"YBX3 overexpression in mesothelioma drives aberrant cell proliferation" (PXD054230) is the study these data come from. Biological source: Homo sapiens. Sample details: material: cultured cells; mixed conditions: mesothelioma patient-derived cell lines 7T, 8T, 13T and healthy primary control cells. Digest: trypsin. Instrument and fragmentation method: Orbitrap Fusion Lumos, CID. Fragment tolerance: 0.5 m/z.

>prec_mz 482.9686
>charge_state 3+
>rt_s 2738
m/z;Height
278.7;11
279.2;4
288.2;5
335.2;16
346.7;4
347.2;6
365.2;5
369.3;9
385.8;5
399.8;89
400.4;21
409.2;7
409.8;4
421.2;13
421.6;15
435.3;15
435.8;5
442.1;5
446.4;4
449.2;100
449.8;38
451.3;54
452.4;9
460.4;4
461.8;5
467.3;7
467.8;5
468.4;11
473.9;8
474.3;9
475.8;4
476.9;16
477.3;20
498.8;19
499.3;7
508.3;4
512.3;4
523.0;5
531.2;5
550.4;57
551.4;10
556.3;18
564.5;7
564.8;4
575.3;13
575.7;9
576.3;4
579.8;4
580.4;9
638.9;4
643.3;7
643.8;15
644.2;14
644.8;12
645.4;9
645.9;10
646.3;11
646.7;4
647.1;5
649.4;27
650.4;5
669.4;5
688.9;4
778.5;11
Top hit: [TMTpro]-GGHLEVVK[TMTpro] [firm, 98%]
Modifications: a TMTpro tag on the N-terminus and a TMTpro tag on K8 | Formula: C53[13C]14H113N13[15N]4O17 | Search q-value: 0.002 | Organism: Homo sapiens | Residues whose order the peaks leave open: G1-H3
Fragment matches:
449.2,b6++
399.8,b5++
550.4,y2+
451.3,y1+
649.4,y3+
477.3,precursor-H2O+++
498.8,b7++
556.3,b3+
335.2,b4++
778.5,y4+
278.7,b3++
551.4,y2+ iso1
452.4,y1+ iso1
650.4,y3+ iso1
669.4,b4+
446.4,y5++